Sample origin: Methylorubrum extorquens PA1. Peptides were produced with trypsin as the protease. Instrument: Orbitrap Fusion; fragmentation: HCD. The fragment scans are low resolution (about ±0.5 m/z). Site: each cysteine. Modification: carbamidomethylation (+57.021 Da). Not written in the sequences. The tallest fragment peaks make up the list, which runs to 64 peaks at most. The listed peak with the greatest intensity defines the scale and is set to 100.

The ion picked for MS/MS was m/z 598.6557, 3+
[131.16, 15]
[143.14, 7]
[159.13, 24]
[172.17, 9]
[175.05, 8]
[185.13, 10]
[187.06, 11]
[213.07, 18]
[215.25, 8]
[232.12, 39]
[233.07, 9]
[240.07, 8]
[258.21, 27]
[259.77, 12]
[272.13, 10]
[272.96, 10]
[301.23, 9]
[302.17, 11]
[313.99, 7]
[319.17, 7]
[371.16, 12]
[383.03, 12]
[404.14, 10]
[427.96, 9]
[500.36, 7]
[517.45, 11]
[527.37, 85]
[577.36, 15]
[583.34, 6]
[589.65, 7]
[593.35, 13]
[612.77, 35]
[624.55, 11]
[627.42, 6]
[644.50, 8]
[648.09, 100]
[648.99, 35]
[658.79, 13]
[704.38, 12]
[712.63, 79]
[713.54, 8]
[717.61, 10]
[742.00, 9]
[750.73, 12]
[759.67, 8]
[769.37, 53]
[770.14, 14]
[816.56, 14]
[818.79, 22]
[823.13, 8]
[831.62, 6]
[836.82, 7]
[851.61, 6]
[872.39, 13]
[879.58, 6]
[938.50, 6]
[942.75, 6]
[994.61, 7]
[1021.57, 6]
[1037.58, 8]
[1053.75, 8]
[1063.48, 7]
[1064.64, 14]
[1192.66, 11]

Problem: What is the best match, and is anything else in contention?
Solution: SAVLEAAVPAPLRDGDGR - 0.99

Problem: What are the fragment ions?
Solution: a2 (131.16), b2 (159.13), y1 (175.05), y2-NH3 (215.25), y2 (232.12), b3-H2O (240.07), b3 (258.21), b4 (371.16), y4 (404.14), b5 (500.36), y10²⁺ (527.37), y12²⁺ (612.77), y13²⁺ (648.09), y14²⁺ (712.63), y15²⁺ (769.37), y16²⁺ (818.79), y9-H2O (938.50), y10 (1053.75)

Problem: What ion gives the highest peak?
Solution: m/z 648.09 represents y13²⁺, namely the last 13 residues (AAVPAPLRDGDGR), charge 2+.

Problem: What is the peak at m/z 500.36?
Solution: The ion b5 accounts for m/z 500.36: the first 5 residues (SAVLE), charge 1+.

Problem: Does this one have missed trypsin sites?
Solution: Uncut after R13; total 1.